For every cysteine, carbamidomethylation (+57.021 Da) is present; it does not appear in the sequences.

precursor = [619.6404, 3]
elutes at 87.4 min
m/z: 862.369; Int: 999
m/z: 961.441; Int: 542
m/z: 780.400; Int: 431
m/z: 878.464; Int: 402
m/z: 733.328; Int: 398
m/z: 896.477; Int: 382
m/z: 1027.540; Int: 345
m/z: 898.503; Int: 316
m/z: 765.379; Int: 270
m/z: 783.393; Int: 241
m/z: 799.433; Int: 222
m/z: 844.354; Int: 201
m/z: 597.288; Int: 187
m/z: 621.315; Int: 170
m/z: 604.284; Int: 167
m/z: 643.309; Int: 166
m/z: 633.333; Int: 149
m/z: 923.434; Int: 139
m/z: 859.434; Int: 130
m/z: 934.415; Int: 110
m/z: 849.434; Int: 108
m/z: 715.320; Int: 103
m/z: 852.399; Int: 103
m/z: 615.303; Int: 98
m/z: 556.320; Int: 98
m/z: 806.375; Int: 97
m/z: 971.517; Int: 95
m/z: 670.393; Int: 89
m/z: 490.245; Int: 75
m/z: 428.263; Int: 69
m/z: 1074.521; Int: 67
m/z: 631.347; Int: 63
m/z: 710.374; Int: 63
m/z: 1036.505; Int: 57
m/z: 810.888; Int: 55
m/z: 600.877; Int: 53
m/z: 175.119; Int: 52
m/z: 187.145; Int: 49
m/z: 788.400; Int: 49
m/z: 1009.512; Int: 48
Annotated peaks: y1 175.119 | y3 490.245 | b5-H2O 597.288 | y4 604.284 | b5 615.303 | y5-H2O 715.320 | y5 733.328 | b7-H2O 765.379 | b7 783.393 | y6-H2O 844.354 | y6 862.369 | b8-H2O 878.464 | b8 896.477 | y7 961.441 | y8 1074.521
What it could be:
* ELEKDPALVEENWER (prob. 99%)
PTMs: none
Formula: C81H125N21O29
Calculated mass: 1855.8952 Da
Precursor mass error: +2.2 ppm
Share of listed intensity explained: 56%
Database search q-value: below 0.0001
Taxon: Toxoplasma gondii
Observed mass: 1855.899 Da

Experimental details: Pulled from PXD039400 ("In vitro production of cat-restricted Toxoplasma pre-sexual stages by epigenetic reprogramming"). Organisms in this study: Homo sapiens and Toxoplasma gondii RH. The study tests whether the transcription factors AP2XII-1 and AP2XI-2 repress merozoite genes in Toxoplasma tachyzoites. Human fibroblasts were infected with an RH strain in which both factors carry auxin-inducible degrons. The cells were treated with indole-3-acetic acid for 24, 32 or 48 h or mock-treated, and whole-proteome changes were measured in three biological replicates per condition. Sample conditions: strain: RH AP2XII-1 mAID / AP2XI-2 mAID; material: infected human foreskin fibroblast cells; genotype: AP2XII-1 and AP2XI-2 conditional double knockdown (auxin-inducible degron); treatment: indole-3-acetic acid (AP2 depletion); time: 48 h; medium: DMEM with 10% fetal bovine serum. The digesting enzyme was trypsin. The experiment used Q Exactive HF as its mass spectrometer.